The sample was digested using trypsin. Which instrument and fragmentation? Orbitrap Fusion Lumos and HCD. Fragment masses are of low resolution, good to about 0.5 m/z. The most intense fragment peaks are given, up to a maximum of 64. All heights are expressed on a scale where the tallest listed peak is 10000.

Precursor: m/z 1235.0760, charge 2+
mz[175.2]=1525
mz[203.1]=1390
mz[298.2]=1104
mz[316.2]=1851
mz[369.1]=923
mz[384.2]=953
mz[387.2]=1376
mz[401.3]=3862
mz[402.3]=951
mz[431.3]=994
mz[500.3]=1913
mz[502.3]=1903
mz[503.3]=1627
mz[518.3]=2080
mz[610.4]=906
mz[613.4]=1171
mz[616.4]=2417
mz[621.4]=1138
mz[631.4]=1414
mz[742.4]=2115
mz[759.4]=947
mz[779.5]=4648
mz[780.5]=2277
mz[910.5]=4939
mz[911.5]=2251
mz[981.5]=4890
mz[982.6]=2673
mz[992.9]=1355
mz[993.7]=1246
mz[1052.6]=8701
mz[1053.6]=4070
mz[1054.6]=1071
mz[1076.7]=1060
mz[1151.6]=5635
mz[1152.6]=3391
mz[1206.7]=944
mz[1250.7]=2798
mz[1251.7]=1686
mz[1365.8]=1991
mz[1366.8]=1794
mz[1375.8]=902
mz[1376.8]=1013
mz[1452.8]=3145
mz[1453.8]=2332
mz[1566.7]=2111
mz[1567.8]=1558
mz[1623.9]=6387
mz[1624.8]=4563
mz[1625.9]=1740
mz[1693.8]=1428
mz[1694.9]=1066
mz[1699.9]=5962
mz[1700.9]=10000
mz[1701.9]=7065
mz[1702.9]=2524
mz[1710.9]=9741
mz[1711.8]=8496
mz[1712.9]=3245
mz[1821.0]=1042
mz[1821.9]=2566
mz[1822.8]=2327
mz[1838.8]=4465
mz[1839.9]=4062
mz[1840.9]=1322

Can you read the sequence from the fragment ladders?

The 2+ precursor at m/z 1235.0760 corresponds to a neutral mass of 2468.137 Da.

y series (read from the C-terminus; start 19.018, water plus a proton):
y ion 401.3: +382.3 = unidentified residues
y ion 502.3: +101.0 = T
y ion 616.4: +114.1 = N
y ion 779.5: +163.1 = Y
y ion 910.5: +131.0 = M
y ion 981.5: +71.0 = A
y ion 1052.6: +71.1 = A
y ion 1151.6: +99.0 = V
y ion 1250.7: +99.1 = V
y ion 1365.8: +115.1 = D
y ion 1452.8: +87.0 = S
y ion 1566.7: +113.9 = N
y ion 1623.9: +57.2 = G
y ion 1710.9: +87.0 = S
y ion 1838.8: +127.9 = K/Q
Step from the last y ion to MH+: 630.3 = unidentified residues

b series, N-terminal end first, starting from the mass of a proton (1.007):
b2 203.1: +202.1 = a mass that would fit A + M, or C + V, or D + S, or T + T
b3 316.2: +113.1 = L/I
b4 431.3: +115.1 = D
b5 518.3: +87.0 = S
b6 631.4: +113.1 = L/I
b7 759.4: +128.0 = K/Q

The steps fix [202.1]LDSL(K/Q)SGNSDVVAAMYNT[382.3], where a mass stands for residues that they leave open. Leu and Ile weigh the same, so both are written L.

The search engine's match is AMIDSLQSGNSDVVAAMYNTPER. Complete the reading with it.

Gap 202.1 -> AM (202.078)
Gap 382.3 -> PER (382.196)
Peptide mass: 2468.131 Da (calculated).

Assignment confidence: 0.99
Annotated peaks: 401.3 [y3+], 502.3 [y4+], 616.4 [y5+], 779.5 [y6+], 910.5 [y7+], 981.5 [y8+], 1052.6 [y9+], 1151.6 [y10+], 1250.7 [y11+], 1365.8 [y12+], 1452.8 [y13+], 1566.7 [y14+], 1623.9 [y15+], 1710.9 [y16+], 1838.8 [y17+], 203.1 [b2+], 316.2 [b3+], 431.3 [b4+], 518.3 [b5+], 631.4 [b6+], 759.4 [b7+], 384.2 [y3-NH3+], 1693.8 [y16-NH3+], 1821.9 [y17-NH3+], 298.2 [b3-H2O+], 500.3 [b5-H2O+], 613.4 [b6-H2O+], 742.4 [b7-NH3+], 175.2 [y1+ or a2+], 402.3 [y3+ M+1], 780.5 [y6+ M+1], 911.5 [y7+ M+1], 982.6 [y8+ M+1], 1053.6 [y9+ M+1], 1152.6 [y10+ M+1], 1251.7 [y11+ M+1], 1366.8 [y12+ M+1], 1453.8 [y13+ M+1], 1567.8 [y14+ M+1], 1624.8 [y15+ M+1], 1694.9 [y16-NH3+ M+1], 1711.8 [y16+ M+1], 1822.8 [y17-NH3+ M+1], 1839.9 [y17+ M+1]